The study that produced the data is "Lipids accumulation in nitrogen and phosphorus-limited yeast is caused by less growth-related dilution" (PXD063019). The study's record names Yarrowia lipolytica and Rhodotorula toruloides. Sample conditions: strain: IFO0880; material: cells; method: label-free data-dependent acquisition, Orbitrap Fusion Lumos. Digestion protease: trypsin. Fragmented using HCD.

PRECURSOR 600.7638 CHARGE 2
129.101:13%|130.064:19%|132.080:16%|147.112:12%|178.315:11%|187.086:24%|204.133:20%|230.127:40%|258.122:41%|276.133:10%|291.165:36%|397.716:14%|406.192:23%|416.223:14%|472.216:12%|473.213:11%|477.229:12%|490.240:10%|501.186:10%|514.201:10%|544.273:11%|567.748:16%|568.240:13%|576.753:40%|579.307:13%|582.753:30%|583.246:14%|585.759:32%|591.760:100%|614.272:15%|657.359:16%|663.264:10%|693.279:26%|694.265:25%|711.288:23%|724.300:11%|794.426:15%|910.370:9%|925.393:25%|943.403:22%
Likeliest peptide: no peptide assigned
Neutral mass: 1199.513 Da